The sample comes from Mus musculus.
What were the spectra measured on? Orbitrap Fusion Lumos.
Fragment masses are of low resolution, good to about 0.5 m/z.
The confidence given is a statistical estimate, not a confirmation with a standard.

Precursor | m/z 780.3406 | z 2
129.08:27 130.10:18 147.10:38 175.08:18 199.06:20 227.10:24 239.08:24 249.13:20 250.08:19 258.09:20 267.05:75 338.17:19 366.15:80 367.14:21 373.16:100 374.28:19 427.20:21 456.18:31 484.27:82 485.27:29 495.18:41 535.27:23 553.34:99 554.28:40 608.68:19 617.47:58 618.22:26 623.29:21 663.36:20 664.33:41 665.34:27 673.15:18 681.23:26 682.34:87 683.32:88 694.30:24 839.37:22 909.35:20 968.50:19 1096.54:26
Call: VEHEQASQPT[Phospho]PEK
ID confidence: fairly high, 90%
Other contenders: VEHEQAS[Phospho]QPTPEK, very low, 10%
Calculated monoisotopic mass: 1558.6665 Da | Mass error: +0.1 ppm | Matched intensity: 53% | Bonds covered: 7 of 12
Identified fragments (first sequence): {"y1": 147.10, "y3": 373.16, "b3": 366.15, "b4": 495.18, "b5": 623.29, "b6": 694.30, "b8": 909.35, "y1-H2O": 129.08, "y2-H2O": 258.09, "y4-H3PO4": 456.18, "y5-H3PO4": 553.34, "y6-H3PO4": 681.23, "y8-H3PO4": 839.37, "y9-H3PO4^2+": 484.27, "y10-H3PO4": 1096.54, "y11-H3PO4^2+": 617.47, "a3": 338.17, "b3 isotope": 367.14, "y3 isotope": 374.28}